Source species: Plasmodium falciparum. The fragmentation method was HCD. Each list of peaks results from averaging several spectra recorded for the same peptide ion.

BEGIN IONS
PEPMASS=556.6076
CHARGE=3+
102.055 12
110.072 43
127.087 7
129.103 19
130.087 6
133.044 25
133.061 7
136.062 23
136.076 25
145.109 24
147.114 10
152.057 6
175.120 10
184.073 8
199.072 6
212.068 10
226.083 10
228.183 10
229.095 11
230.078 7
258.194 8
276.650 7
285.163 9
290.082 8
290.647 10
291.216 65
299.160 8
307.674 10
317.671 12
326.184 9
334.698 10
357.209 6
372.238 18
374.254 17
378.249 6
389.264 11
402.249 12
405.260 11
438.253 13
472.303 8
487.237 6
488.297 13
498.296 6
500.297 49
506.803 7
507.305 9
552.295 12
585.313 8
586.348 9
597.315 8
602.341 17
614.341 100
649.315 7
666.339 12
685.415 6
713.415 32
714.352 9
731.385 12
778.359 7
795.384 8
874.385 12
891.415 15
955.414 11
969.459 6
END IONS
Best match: (itraq4)-LNQNVC(cam)ENNM(ox)K(itraq4)
ID confidence: 99%
Bonds covered: 10 of 10
Fragment annotation: E immonium at 102.055; C(cam) immonium at 133.044; cleaved tag at 145.109; b1 at 258.194; y3^2 at 276.650; y1 at 291.216; b2 at 372.238; y2-CH4SO at 374.254; y2 at 438.253; a3 at 472.303; y3-CH4SO at 488.297; b3 at 500.297; y3 at 552.295; a4 at 586.348; b4-NH3 at 597.315; y4-CH4SO at 602.341; b4 at 614.341; y4-NH3 at 649.315; y4 at 666.339; a5 at 685.415; b5 at 713.415; y5-CH4SO at 731.385; y5-NH3 at 778.359; y5 at 795.384; y6-CH4SO at 891.415; y6 at 955.414